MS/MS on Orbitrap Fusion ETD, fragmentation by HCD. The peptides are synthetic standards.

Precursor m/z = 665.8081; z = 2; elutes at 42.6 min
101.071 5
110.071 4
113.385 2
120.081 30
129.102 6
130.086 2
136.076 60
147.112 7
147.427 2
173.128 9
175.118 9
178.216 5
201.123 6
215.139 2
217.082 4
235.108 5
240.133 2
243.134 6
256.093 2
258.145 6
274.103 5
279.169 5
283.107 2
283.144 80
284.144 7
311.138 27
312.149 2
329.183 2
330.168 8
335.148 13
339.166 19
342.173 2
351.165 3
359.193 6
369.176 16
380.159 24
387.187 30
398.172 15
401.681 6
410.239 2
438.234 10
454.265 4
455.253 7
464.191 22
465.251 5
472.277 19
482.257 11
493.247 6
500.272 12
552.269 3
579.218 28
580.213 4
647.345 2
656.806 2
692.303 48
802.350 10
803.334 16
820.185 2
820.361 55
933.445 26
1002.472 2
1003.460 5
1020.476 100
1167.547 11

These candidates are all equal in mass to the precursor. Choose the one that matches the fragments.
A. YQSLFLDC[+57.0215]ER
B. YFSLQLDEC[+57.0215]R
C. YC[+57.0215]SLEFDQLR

The answer is B, YFSLQLDEC[+57.0215]R. Matched b and y ion counts: 5 for A, 11 for B and 2 for C.

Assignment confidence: 0.99
Ions assigned: imm. Q (101.071); imm. F (120.081); imm. Y (136.076); int. SL-CO (173.128); y1 (175.118); int. SL (201.123); int. FS (235.108); a2 (283.144); a2 M+1 (284.144); b2 (311.138); int. SLQ (329.183); y2 (335.148); b3-H2O (380.159); b3 (398.172); y6-H2O²⁺ (401.681); y3 (464.191); b4-H2O (493.247); y4 (579.218); y4 M+1 (580.213); precursor-H2O²⁺ (656.806); y5 (692.303); y6-H2O (802.350); y6-NH3 (803.334); y6 (820.361); y7 (933.445); y8-H2O (1002.472); y8 (1020.476); y9 (1167.547)